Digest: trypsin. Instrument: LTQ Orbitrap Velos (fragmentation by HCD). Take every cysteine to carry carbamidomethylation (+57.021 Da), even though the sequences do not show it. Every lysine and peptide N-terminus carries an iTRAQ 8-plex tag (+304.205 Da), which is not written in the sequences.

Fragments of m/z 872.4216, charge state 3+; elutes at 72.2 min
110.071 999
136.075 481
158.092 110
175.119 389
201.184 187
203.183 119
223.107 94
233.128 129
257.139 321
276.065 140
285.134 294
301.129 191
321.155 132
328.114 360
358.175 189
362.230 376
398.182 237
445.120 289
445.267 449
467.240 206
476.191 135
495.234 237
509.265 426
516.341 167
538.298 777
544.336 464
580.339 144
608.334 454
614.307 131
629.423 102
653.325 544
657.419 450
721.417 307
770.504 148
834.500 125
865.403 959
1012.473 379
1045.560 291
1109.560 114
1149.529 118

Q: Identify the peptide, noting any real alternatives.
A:
1. GM(ox)VLLCDPPYHFPDDLSYR 0.99

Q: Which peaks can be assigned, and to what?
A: imm(H) (110.071); imm(Y) (136.075); y1-NH3 (158.092); y1 (175.119); int HF-CO (257.139); int CD (276.065); int HF (285.134); int YH (301.129); y2-NH3 (321.155); int PDD (328.114); int PPY (358.175); b1 (362.230); int PYH (398.182); b2-CH4SO (445.267); int PPYH (495.234); b2 (509.265); y4 (538.298); b3-CH4SO (544.336); a3 (580.339); b3 (608.334); y5 (653.325); b4-CH4SO (657.419); b4 (721.417); b5-CH4SO (770.504); b5 (834.500); y7 (865.403); y8 (1012.473); b7-CH4SO (1045.560); b7 (1109.560); y9 (1149.529)

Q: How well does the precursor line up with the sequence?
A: Calc. m/z 872.4240, error -2.8 ppm.

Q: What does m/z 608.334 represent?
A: m/z 608.334 is assigned as b3, that is, the first 3 residues (GMV), charge 1+.

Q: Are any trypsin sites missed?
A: No, none.

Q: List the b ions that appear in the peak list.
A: b1, b2, b3, b4, b5 and b7.